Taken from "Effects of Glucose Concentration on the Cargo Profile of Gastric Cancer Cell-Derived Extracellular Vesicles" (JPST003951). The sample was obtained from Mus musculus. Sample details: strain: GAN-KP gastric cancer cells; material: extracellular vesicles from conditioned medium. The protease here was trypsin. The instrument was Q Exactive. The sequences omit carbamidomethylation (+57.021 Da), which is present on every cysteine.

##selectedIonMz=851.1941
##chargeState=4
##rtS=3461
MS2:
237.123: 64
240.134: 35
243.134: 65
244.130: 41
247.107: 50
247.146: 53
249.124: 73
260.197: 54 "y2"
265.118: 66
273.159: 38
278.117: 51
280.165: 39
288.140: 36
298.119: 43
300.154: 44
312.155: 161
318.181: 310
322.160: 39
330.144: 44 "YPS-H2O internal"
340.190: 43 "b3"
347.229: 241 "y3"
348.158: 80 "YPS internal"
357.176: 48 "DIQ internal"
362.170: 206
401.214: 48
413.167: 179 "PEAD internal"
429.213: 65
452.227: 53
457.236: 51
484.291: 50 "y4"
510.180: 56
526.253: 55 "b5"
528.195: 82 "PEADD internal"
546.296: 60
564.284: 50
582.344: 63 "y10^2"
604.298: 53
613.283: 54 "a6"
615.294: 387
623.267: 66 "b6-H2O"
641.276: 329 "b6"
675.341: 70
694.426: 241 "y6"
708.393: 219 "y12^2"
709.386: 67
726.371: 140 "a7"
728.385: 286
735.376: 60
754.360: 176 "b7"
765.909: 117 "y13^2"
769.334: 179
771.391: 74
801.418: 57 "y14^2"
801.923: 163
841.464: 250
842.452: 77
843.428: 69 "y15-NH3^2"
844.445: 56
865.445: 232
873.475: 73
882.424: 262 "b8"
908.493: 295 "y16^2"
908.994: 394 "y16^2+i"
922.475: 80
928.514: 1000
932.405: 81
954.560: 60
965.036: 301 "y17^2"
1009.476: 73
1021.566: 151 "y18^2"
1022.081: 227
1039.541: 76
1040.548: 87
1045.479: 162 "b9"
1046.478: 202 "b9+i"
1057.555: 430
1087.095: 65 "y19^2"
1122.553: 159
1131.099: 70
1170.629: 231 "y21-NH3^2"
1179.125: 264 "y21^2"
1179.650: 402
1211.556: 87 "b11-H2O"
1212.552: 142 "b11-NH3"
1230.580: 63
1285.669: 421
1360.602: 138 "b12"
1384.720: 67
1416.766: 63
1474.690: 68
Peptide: LPEADDIQYPSMLLLTADHDDRVVPLHSLK (99%)
Monoisotopic mass: 3400.7337 Da | Mass error: +4.0 ppm | Share of listed intensity explained: 41% | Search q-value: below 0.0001 | Organism: Mus musculus | Observed mass: 3400.747 Da | Order not fixed by the main ion series: L1-E3, A4-D5, P10-S11, L15-T16, H19-D20, D21-V24, P25-L26, L29-K30